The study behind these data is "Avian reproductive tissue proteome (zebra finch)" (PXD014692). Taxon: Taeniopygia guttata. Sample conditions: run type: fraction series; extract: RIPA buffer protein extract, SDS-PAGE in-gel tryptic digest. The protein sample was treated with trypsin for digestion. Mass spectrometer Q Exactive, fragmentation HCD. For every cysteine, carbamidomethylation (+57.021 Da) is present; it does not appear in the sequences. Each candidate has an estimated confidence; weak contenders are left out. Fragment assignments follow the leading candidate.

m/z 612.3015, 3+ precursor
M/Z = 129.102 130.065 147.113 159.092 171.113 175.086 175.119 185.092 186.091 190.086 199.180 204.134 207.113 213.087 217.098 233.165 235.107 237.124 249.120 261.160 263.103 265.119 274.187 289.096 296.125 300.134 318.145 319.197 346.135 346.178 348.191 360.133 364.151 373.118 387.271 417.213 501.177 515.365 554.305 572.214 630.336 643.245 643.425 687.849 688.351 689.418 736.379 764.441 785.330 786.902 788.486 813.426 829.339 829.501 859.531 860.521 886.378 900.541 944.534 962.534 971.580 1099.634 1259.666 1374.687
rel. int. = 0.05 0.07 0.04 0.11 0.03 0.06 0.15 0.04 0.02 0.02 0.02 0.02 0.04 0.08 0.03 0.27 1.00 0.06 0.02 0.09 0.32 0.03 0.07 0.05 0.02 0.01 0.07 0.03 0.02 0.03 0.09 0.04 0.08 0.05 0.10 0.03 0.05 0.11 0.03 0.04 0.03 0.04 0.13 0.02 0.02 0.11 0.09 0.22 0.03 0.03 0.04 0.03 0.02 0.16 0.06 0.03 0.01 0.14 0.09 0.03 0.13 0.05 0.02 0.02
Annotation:
ion	m/z
imm W	159.092
y1	175.119
int. PD-CO	185.092
int. PD	213.087
a2	235.107
b2	263.103
y2	274.187
int. CQ	289.096
b3-H2O	346.135
int. FTP	346.178
int. CQA	360.133
b3	364.151
int. PDC	373.118
y3	387.271
int. PDCQ	501.177
y4	515.365
int. PDCQA	572.214
y10++	630.336
y5	643.425
y11++	687.849
y11++ 13C	688.351
y12++	736.379
y13++	786.902
y6	829.501
y7	900.541
y8	971.580
y9	1099.634
y10	1259.666
y11	1374.687
Call: DFTPDCQAAWQKLVR - 99%
Molecular formula: C81H123N23O24S
Precursor mass error: -0.3 ppm
Intensity explained: 63%
Bonds covered: 13 of 14
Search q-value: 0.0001
Neutral mass: 1833.883 Da